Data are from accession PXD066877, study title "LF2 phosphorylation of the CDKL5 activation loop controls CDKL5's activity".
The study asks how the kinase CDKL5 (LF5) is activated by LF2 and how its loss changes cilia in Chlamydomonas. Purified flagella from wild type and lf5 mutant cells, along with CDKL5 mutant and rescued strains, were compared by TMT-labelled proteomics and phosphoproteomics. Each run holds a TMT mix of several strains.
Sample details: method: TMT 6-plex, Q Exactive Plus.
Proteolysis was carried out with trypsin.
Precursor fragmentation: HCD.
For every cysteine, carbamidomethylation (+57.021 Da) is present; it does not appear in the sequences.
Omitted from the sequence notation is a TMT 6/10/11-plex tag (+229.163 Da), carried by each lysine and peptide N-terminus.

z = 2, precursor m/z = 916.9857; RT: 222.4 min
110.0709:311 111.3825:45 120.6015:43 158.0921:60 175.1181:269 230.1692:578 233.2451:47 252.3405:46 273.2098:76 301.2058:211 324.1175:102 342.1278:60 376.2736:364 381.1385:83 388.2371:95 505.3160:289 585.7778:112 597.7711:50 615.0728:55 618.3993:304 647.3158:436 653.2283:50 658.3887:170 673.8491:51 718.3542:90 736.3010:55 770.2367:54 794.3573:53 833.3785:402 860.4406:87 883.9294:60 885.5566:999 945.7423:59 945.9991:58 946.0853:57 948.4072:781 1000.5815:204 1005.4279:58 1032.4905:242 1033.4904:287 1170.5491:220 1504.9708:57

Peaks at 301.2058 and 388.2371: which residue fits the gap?
The step is 87.0313; serine (S) has residue mass 87.0320 and matches it.

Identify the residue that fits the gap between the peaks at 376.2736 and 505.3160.
The gap comes to 129.0424. The residue that fits is glutamate (E), residue mass 129.0426.

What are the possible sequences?
ASSGDADN(deam)GPLIEK (high)

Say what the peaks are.
230.1692  intact tag
273.2098  a1
301.2058  b1
376.2736  y1
388.2371  b2
505.3160  y2
618.3993  y3
647.3158  b5
718.3542  b6
833.3785  b7
885.5566  y6
948.4072  b8
1000.5815  y7
1005.4279  b9

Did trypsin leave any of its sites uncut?
None present.